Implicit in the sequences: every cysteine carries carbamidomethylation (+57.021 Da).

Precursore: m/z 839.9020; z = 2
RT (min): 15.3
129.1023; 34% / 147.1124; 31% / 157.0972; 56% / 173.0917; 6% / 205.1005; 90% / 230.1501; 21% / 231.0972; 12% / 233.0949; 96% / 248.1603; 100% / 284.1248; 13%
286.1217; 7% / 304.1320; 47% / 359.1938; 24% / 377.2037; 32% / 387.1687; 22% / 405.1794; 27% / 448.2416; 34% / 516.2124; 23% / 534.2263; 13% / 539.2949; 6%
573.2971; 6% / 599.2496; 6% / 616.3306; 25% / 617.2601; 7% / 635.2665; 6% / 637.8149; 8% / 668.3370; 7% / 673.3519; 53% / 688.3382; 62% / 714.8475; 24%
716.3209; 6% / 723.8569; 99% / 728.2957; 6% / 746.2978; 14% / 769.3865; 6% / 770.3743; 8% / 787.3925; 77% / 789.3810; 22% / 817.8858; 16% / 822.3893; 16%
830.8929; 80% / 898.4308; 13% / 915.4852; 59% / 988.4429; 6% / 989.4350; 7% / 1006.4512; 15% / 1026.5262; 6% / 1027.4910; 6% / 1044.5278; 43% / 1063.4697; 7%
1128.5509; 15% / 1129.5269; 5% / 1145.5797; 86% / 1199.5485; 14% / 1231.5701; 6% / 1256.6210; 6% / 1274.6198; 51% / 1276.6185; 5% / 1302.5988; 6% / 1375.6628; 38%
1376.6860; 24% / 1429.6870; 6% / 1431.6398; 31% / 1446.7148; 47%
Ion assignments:
m/z 147.1124: y1 +K
m/z 248.1603: y2 +T
m/z 377.2037: y3 +E
m/z 448.2416: y4 +A
m/z 616.3306: y6 +PA
m/z 673.3519: y7 +G
m/z 787.3925: y8 +N
m/z 915.4852: y9 +K
m/z 1044.5278: y10 +E
m/z 1145.5797: y11 +T
m/z 573.2971: y11^2
m/z 1274.6198: y12 +E
m/z 637.8149: y12^2
m/z 1375.6628: y13 +T
m/z 688.3382: y13^2
m/z 1446.7148: y14 +A
m/z 723.8569: y14^2
m/z 789.3810: y15^2 +M
m/z 233.0949: b2 +TM
m/z 304.1320: b3 +A
m/z 405.1794: b4 +T
m/z 534.2263: b5 +E
m/z 635.2665: b6 +T
m/z 1006.4512: b9 +EKN
m/z 1063.4697: b10 +G
m/z 1231.5701: b12 +PA
m/z 1302.5988: b13 +A
m/z 1431.6398: b14 +E
m/z 716.3209: b14^2
m/z 129.1023: y1-18
m/z 230.1501: y2-18
m/z 359.1938: y3-18
m/z 769.3865: y8-18
m/z 770.3743: y8-17
m/z 1026.5262: y10-18
m/z 1128.5509: y11-17
m/z 1256.6210: y12-18
m/z 1429.6870: y14-17
m/z 714.8475: y14-18^2
m/z 286.1217: b3-18
m/z 387.1687: b4-18
m/z 516.2124: b5-18
m/z 617.2601: b6-18
m/z 746.2978: b7-18
m/z 988.4429: b9-18
m/z 989.4350: b9-17
m/z 205.1005: a2
m/z 830.8929: precursor-18^2
m/z 173.0917: internal AT
m/z 231.0972: internal TE
Likeliest peptide: TMATETEKNGPAAETK
How sure: high
Other candidates: nothing close
Modifications: none | Chemical formula: C68H115N19O28S | Calculated mass: 1677.7880 Da | Observed mass: 1677.789 Da | Residues the ladder does not order: P11-A12

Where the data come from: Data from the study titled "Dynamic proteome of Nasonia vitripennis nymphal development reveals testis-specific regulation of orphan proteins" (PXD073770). Organism(s): Nasonia vitripennis. Proteins were cut into peptides with trypsin. Recorded on Q Exactive HF.